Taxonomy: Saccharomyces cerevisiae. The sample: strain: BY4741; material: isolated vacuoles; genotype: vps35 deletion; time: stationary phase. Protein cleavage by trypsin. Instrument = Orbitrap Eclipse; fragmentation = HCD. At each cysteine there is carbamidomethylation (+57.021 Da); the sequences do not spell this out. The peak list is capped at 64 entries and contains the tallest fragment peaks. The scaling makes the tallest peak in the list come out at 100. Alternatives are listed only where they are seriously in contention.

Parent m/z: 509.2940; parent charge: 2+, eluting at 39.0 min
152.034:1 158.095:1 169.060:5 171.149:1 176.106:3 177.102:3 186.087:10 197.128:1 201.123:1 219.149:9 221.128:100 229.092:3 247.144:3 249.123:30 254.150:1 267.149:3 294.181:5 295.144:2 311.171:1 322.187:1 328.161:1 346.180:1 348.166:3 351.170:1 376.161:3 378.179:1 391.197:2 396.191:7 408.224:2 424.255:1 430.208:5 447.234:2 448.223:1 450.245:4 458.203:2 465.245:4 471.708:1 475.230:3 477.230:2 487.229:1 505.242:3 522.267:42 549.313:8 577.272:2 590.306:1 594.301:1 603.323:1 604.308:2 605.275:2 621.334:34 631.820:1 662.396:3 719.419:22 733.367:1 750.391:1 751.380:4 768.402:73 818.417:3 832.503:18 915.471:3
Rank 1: GQLGLVQFR (99%)
Modified residues: none
Elemental formula: C46H76N14O12
Calculated monoisotopic mass: 1016.5767 Da
Matched intensity: 15%
Cleavages seen: 6 of 8
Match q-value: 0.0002
Protein: V-type proton ATPase subunit a, vacuolar isoform (VPH1, P32563)
Location: 34-42
Protein's organism: Saccharomyces cerevisiae
Termini: one end was not made by the enzyme
Stretches of unproven order: G1-Q2, F8-R9
Ions assigned:
| m/z | ion |
|---|---|
| 322.187 | y2+ |
| 450.245 | y3+ |
| 549.313 | y4+ |
| 662.396 | y5+ |
| 719.419 | y6+ |
| 832.503 | y7+ |
| 186.087 | b2+ |
| 169.060 | b2-NH3+ |